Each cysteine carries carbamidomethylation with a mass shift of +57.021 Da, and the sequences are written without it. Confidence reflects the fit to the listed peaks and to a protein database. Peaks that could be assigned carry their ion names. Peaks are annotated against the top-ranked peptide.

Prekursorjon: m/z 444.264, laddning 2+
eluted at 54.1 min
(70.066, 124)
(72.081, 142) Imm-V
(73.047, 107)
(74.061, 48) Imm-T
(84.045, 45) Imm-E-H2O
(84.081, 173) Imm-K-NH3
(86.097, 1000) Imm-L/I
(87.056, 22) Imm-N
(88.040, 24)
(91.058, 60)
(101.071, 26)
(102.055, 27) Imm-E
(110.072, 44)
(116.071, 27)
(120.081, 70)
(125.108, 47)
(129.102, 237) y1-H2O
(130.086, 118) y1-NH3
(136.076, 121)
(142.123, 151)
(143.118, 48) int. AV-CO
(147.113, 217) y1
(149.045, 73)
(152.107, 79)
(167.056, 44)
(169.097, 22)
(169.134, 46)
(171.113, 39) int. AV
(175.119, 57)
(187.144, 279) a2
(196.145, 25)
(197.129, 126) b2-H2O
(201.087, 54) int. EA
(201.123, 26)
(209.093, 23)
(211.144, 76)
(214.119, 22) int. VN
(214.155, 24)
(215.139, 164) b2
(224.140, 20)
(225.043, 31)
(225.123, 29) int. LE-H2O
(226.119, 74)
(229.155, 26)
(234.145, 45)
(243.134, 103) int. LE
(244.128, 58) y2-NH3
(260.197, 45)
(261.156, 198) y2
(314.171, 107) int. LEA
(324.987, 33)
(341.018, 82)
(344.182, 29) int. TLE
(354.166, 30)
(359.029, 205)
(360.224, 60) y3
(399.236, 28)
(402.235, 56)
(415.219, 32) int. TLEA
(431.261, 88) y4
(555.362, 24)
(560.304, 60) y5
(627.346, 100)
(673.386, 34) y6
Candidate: LTLEAVNK - firm
Mods: none | Elemental formula: C39H70N10O13 | Theoretical neutral mass: 886.5124 Da | Explained intensity: 63% | Cleavages seen: 6 of 7 | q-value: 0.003 | Observed mass: 886.513 Da | Termini: one end was not made by the enzyme | Residues the ladder does not order: L1-T2

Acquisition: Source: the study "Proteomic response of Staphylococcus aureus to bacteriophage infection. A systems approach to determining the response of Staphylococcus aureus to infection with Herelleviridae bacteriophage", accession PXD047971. Taxon: Staphylococcus aureus. Cells were lysed with lysostaphin and deoxycholate, reduced with TCEP, alkylated with chloroacetamide, precipitated with chloroform-methanol, digested with trypsin and desalted on C18. Analysis was by nanoLC reversed-phase C18 on a Q Exactive HF-X with nano-ESI. Recorded for this sample: strain: SA191REV (sequence type 239); material: cells; medium: LB. Enzymatic digestion was performed using trypsin.